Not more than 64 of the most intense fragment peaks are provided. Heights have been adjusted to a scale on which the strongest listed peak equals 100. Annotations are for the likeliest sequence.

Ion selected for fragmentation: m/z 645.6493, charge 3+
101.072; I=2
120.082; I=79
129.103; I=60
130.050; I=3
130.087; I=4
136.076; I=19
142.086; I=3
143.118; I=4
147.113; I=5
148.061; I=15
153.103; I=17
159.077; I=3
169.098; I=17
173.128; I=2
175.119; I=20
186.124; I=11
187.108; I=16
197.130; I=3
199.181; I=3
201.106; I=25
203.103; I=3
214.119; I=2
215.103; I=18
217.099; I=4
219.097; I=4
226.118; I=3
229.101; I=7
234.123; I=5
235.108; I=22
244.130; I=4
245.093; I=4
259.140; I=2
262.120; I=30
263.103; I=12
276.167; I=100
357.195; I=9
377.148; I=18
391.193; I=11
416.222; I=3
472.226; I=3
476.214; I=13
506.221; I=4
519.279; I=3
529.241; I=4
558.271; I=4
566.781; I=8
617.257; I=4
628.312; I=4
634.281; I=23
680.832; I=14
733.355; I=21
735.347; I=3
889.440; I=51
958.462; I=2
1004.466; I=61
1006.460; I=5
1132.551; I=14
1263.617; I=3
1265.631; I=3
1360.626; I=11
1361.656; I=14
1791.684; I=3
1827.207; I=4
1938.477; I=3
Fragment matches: imm(Q) at 101.072 | imm(F) at 120.082 | y1 at 175.119 | internal-NV-CO at 186.124 | a2 at 187.108 | internal-VP at 197.130 | internal-PM-CO at 201.106 | internal-NV at 214.119 | b2 at 215.103 | internal-PM at 229.101 | internal-FN-CO at 234.123 | internal-DF-CO at 235.108 | internal-KD at 244.130 | y2-NH3 at 259.140 | internal-FN at 262.120 | internal-DF at 263.103 | y2 at 276.167 | internal-PMK at 357.195 | internal-DFN at 377.148 | y3 at 391.193 | internal-PMKD at 472.226 | b4 at 476.214 | y4 at 506.221 | internal-PMKDG at 529.241 | y10-NH3^2 at 558.271 | y10^2 at 566.781 | y5-NH3 at 617.257 | internal-PMKDGV at 628.312 | y5 at 634.281 | y12^2 at 680.832 | y6 at 733.355 | y8 at 889.440 | y9 at 1004.466 | y10 at 1132.551
Peptide: VDFNVPMKDGVVQDDTR (confidence 99%)
Modifications: none
Calculated monoisotopic mass: 1933.9204 Da
Error: +2.9 ppm
Explained intensity: 73%
Precursor neutral mass: 1933.926 Da
Residues the ladder does not order: V1-D2, F3-N4, P6-M7, G10-V11

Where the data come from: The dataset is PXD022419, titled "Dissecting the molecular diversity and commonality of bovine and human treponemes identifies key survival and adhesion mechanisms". Recorded for this sample: material: cell pellet. Protein cleavage by trypsin. Spectra were acquired on Q Exactive.